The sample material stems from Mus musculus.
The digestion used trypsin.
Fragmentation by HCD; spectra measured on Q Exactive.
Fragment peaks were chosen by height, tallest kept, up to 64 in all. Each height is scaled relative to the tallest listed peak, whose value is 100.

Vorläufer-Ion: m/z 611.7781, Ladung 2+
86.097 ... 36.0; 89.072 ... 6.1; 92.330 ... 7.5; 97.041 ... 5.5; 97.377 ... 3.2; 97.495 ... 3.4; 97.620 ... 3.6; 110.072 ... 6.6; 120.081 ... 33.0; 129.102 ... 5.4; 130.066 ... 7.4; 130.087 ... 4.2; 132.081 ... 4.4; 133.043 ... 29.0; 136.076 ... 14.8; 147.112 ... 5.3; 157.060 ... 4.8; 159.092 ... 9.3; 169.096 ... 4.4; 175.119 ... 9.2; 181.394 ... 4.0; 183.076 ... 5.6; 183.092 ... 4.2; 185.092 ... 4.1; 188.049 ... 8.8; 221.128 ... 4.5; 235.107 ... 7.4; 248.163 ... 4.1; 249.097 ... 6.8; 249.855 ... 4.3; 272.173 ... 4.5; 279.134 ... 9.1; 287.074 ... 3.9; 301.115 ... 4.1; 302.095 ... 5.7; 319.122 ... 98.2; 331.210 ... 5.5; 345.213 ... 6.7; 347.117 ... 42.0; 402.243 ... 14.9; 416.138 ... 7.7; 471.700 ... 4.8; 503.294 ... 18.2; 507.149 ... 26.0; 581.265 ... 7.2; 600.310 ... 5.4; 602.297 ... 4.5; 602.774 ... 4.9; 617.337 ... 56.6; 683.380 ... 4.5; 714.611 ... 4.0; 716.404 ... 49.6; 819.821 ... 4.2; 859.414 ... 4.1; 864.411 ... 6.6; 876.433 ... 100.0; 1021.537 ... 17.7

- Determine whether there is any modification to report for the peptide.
  Yes: carbamidomethylation on C1 and carbamidomethylation on C3.

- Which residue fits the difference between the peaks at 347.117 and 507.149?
  Observed 160.032, residue mass 160.031, matched to cysteine (C) with carbamidomethylation.

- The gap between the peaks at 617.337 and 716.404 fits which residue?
  The observed gap, 99.067, agrees with the residue mass of valine (V), 99.068.

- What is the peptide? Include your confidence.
  C[Carbamidomethyl]WC[Carbamidomethyl]VNTAGVR, confident

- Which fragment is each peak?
  a1+ at 133.043, immonium W at 159.092, y1+ at 175.119, a2+ at 319.122, y3+ at 331.210, b2+ at 347.117, y4+ at 402.243, y5+ at 503.294, b3+ at 507.149, y6-NH3+ at 600.310, precursor-H2O++ at 602.774, y6+ at 617.337, y7+ at 716.404, y8-NH3+ at 859.414, y8+ at 876.433